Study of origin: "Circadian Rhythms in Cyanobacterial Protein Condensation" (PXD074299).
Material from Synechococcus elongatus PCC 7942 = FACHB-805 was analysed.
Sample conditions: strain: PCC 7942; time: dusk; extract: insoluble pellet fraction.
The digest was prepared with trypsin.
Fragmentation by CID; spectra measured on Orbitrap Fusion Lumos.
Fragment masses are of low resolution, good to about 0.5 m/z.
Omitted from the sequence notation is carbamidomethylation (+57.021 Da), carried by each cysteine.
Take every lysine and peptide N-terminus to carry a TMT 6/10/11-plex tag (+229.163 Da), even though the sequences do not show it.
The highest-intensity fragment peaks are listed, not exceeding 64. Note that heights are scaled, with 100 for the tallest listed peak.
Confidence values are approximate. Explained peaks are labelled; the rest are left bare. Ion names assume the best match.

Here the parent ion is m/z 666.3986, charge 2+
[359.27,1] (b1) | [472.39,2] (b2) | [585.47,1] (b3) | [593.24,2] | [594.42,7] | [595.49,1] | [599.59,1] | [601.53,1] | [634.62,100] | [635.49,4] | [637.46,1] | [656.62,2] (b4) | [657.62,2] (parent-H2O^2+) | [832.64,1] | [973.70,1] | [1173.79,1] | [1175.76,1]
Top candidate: ELIAAM[Oxidation]LAVR
Match probability: 90%
Molecular formula: C56[13C]4H107N14[15N]O16S | Monoisotopic mass: 1330.7845 Da | Precursor mass error: -1.4 ppm | Cleavages seen: 4 of 9